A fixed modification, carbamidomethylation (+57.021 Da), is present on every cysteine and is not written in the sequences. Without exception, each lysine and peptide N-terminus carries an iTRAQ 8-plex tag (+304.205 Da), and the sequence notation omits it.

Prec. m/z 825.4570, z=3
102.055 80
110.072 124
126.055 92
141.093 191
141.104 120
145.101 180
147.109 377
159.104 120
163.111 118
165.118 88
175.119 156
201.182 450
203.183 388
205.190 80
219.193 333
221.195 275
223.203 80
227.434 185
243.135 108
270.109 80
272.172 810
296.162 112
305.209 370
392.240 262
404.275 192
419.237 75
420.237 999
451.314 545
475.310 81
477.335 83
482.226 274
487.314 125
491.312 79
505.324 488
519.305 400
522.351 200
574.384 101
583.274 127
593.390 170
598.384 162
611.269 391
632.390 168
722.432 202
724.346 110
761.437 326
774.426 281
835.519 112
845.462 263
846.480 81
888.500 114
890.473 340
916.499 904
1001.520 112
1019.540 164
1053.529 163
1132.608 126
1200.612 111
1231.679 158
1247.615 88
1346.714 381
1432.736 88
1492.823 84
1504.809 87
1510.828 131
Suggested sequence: SLPGDAAPPTGEELIEAAK
Chance of being right: 99%
Modified residues: only the fixed ones
Chemical formula: C95[13C]14H180N26[15N]2O36
Precursor mass error: -1.4 ppm
Matched intensity: 31%
Backbone bonds with an ion: 10 of 18
Fragment assignments: 451.314 y1+ | 522.351 y2+ | 593.390 y3+ | 722.432 y4+ | 835.519 y5+ | 392.240 b1+ | 505.324 b2+ | 774.426 b5+ | 845.462 b6+ | 916.499 b7+ | 487.314 b2-H2O+ | 477.335 a2+ | 574.384 a3+ | 888.500 a7+ | 270.109 int. PGD | 102.055 imm(E) | 305.209 intact tag

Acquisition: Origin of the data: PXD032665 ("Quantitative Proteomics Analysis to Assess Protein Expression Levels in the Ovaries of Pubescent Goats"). Source organism: Capra hircus. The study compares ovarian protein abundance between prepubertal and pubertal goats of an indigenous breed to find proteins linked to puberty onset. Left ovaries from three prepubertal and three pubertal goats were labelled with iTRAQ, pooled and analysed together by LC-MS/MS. Experimental condition: strain: Anhui white goat; material: ovary; itraq mix: prepubertal and pubertal ovaries. Proteins were subjected to digestion with trypsin. Measured on Q Exactive HF.